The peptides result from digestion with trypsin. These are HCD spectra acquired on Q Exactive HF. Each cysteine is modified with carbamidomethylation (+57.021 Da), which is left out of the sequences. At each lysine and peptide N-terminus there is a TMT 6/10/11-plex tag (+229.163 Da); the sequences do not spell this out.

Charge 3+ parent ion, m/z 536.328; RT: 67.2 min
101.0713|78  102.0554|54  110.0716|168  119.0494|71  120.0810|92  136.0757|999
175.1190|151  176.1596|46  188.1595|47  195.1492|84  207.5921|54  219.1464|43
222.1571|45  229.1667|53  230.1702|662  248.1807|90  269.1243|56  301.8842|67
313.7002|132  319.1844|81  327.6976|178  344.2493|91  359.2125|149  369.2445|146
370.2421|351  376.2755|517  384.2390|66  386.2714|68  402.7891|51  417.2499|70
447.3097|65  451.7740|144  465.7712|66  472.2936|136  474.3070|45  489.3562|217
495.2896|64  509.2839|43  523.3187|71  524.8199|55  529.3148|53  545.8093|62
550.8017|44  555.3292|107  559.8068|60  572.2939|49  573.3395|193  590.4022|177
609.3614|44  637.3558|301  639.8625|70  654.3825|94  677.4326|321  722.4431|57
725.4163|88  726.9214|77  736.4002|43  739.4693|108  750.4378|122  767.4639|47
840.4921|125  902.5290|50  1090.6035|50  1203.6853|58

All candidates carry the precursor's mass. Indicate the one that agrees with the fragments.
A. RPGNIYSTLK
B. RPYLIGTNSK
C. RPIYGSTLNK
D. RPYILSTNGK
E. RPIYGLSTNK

Pick A, RPGNIYSTLK.

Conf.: confident
Marked peaks:
y1 +K 376.2755
y2 +L 489.3562
y3 +T 590.4022
y4 +S 677.4326
y5 +Y 840.4921
b1 +R 386.2714
b4 +PGN 654.3825
b4^2 327.6976
b5 +I 767.4639
b5^2 384.2390
b6^2 +Y 465.7712
b7^2 +S 509.2839
b8^2 +T 559.8068
y9-H2O 1203.6853
b3-NH3 523.3187
b4-NH3 637.3558
b4-NH3^2 319.1844
b5-NH3 750.4378
b8-H2O^2 550.8017
a5 739.4693
int PGN 269.1243
imm Y 136.0757
whole tag 230.1702